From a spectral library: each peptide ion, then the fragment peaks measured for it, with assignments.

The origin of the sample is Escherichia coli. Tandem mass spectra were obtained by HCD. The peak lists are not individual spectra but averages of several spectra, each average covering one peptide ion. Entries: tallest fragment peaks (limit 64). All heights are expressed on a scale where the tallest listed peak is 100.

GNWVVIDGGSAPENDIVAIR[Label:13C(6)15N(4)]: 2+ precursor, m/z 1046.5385
mz[159.091]=100.0 immonium W
mz[358.150]=46.1 b3
mz[185.127]=28.4 y1
mz[581.399]=27.4 y5
mz[1036.564]=26.0 y9
mz[136.075]=21.6
mz[1308.675]=20.9 y13
mz[137.116]=20.2
mz[120.081]=18.8
mz[90.095]=17.1
mz[457.218]=16.8 b4
mz[129.102]=14.1
mz[456.171]=13.9 internal-PEND
mz[110.071]=13.3
mz[1423.702]=11.4 y14
mz[412.198]=10.7
mz[258.159]=9.2 internal-WV-CO
mz[369.247]=8.9 y3
mz[1107.602]=8.3 y10
mz[226.118]=8.2
mz[429.224]=8.0 a4
mz[1536.786]=7.9 y15
mz[175.118]=7.8
mz[286.154]=7.7 internal-WV
mz[341.124]=7.6 b3-NH3
mz[440.191]=7.5 b4-NH3
mz[185.164]=7.3
mz[201.123]=7.2
mz[130.065]=7.2
mz[101.071]=7.2
mz[340.140]=7.1 b3-H2O
mz[810.470]=7.0 y7
mz[172.071]=6.8 b2
mz[313.129]=6.8
mz[227.102]=6.5 internal-PE
mz[539.259]=6.2 b5-NH3
mz[468.315]=6.1 y4
mz[132.081]=6.1
mz[197.128]=6.1
mz[330.155]=6.0 a3
mz[212.102]=5.8
mz[215.138]=5.6
mz[506.271]=5.6
mz[155.081]=5.5
mz[171.112]=5.4 internal-VA
mz[199.107]=5.4 internal-PE-CO
mz[1194.634]=5.3 y11
mz[271.139]=5.2
mz[169.097]=5.2 internal-AP
mz[1251.654]=5.2 y12
mz[242.149]=5.0
mz[279.133]=4.8
mz[183.149]=4.8
mz[511.265]=4.7
mz[157.133]=4.7
mz[211.144]=4.6
mz[298.210]=4.5 y2
mz[183.112]=4.3
mz[569.255]=4.3 internal-PENDI
mz[1635.855]=4.3 y16
mz[325.186]=4.2
mz[556.286]=4.2 b5
mz[199.144]=4.1 internal-VV
mz[143.118]=4.1 internal-VA-CO
P(correct): 0.99